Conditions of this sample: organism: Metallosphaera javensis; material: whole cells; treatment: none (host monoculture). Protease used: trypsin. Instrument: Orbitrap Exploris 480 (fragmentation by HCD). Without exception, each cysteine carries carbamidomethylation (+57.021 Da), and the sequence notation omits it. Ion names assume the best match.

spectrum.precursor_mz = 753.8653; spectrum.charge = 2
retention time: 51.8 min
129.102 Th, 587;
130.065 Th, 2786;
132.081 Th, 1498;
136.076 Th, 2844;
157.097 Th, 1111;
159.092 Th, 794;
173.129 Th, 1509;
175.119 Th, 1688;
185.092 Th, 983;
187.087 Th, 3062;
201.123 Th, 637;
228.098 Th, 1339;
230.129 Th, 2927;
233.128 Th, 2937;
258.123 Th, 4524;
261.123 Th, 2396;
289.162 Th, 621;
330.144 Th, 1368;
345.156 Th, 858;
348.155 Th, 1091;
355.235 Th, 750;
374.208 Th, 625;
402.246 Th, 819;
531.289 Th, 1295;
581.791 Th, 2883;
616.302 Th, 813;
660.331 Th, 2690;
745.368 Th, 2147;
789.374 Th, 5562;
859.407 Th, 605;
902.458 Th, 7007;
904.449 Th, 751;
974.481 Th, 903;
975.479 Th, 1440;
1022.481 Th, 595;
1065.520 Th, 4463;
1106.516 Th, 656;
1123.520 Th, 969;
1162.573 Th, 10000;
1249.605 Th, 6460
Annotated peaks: 136.076 = imm(Y), 157.097 = internal SP-CO, 159.092 = imm(W), 175.119 = y1, 185.092 = internal SP, 230.129 = a2, 233.128 = internal PY-CO, 258.123 = b2, 261.123 = internal PY, 289.162 = y2, 330.144 = internal SPY-H2O, 345.156 = b3, 348.155 = internal SPY, 374.208 = internal PYL, 402.246 = y3, 531.289 = y4, 581.791 = y9(2+), 616.302 = y10-H2O(2+), 660.331 = y5, 789.374 = y6, 902.458 = y7, 1065.520 = y8, 1162.573 = y9, 1249.605 = y10
Top candidate: AWSPYLEEEINR (99%)
PTMs: none | Elemental formula: C68H99N17O22